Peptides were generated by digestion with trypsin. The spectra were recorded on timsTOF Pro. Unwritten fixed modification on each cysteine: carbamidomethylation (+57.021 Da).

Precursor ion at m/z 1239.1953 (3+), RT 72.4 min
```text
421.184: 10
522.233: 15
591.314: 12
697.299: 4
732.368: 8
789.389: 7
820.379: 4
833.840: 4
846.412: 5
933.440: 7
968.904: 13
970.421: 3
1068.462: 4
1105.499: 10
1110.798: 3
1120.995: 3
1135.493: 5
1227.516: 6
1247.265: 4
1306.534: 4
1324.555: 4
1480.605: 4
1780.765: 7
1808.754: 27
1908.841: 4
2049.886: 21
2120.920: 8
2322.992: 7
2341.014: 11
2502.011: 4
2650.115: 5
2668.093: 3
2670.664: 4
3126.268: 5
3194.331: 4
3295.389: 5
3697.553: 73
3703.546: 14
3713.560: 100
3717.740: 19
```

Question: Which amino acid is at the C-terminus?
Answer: Residue: lysine (K).

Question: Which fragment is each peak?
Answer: 421.18 y3+ +CNK | 522.23 y4+ +T | 732.37 y6+ +PL | 789.39 y7+ +G | 846.41 y8+ +G | 933.44 y9+ +S | 1105.50 y11+ +GD | 697.30 y13++ +CQ | 1480.61 y14+ +S | 1808.75 y18+ | 968.90 y19++ +Q | 2049.89 y20+ +L | 1135.49 y22++ +GY | 2341.01 y23+ +A | 1324.56 y25++ +FC | 591.31 b6+ | 820.38 b8+ +DN | 1068.46 b10+ +TM(+15.99) | 2120.92 b20+ | 2322.99 b22+ +DS | 2668.09 b25+ +CQG | 3194.33 b31+ | 3295.39 b32+ +T | 2650.12 b25-H2O+

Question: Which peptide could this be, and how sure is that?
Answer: {"VYGSAIDNTM(+15.99)FCAGYLQGGVDSCQGDSGGPLTCNK": 0.99}

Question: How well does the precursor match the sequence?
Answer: Error -1.5 ppm vs. calculated m/z 1239.1971.

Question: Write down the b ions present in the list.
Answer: b6, b8, b10, b20, b22, b25, b31 and b32.